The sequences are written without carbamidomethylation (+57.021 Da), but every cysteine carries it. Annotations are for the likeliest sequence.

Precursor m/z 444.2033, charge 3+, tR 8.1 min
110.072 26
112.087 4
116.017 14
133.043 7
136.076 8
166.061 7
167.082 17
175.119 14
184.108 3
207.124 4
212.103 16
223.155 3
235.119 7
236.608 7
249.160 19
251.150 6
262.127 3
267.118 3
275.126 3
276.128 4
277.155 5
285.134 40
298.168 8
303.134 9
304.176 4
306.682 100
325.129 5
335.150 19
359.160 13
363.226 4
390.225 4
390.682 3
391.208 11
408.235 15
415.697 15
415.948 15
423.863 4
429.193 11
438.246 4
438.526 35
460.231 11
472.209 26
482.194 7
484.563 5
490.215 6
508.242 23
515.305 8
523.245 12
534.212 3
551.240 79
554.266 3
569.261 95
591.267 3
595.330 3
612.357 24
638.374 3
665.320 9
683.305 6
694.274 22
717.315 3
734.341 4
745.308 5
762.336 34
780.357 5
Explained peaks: {"y1": 175.119, "y2": 335.150, "y3": 472.209, "y3++": 236.608, "y4": 569.261, "y4++": 285.134, "y5": 683.305, "y6": 780.357, "y6++": 390.682, "b2": 304.176, "b3": 391.208, "b4": 551.240, "b6": 762.336, "b4-NH3": 534.212, "b4-H2O++": 267.118, "b6-NH3": 745.308, "b8-NH3++": 490.215, "a4": 523.245, "a6": 734.341, "p-NH3+++": 438.526, "internal PN-CO": 184.108, "internal PH-CO": 207.124, "internal PN": 212.103, "internal PH": 235.119, "immonium H": 110.072, "immonium R-NH3": 112.087, "immonium C(cam)": 133.043}
Proposed peptide: RFSCPNPHCR
Estimated probability: 99%
Modified residues: only the fixed ones; Elemental formula: C54H83N21O15S2; Theoretical neutral mass: 1329.5819 Da; Protein's organism: Homo sapiens; Order not fixed by the main ion series: R1-F2

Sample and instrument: The sample comes from Homo sapiens. Recorded for this sample: strain: U2OS; material: cells; method: Q Exactive HF; fraction: F6. Protease for the digest: trypsin. Fragmentation | HCD.